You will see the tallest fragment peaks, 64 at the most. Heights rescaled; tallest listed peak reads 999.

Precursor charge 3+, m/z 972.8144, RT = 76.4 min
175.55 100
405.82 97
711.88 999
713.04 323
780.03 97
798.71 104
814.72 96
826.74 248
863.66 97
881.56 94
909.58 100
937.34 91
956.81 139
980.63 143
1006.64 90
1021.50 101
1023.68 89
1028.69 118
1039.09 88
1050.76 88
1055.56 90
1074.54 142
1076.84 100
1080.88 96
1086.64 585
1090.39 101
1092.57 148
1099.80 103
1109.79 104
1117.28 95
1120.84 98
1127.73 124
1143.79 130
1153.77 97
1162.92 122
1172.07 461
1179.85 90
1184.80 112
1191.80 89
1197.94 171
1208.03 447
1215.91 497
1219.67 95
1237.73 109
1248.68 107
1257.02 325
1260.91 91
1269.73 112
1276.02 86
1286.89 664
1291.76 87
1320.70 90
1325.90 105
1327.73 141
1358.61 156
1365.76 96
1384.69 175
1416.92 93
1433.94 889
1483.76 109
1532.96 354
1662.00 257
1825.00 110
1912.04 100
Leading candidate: TVGM[+15.9949]VAGDEESYEVFAEIFDPVIKVR (almost certain, 99%)
Calculated mass: 2915.4263 Da
Explained intensity: 50%
From protein: Creatine kinase S-type, mitochondrial (CKMT2, A0A6J0TID5)
Neutral mass: 2915.421 Da
Fragment matches: 826.74 (y7), 956.81 (y16++), 1021.50 (y17++), 1074.54 (b11-H2O), 1076.84 (y18-H2O++), 1086.64 (y9), 1092.57 (b11), 1162.92 (y20-H2O++), 1172.07 (y20++), 1215.91 (y10), 1257.02 (y22++), 1286.89 (y11), 1358.61 (y24++), 1384.69 (b13), 1416.92 (y12-NH3), 1433.94 (y12), 1483.76 (b14), 1532.96 (y13), 1662.00 (y14), 1825.00 (y15), 1912.04 (y16)

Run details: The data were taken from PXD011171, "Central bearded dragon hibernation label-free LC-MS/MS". Sample from Pogona vitticeps. Protein digestion was performed with trypsin. The experiment used Orbitrap Fusion Lumos as its mass spectrometer. Expect fragment mass errors of up to 0.5 m/z.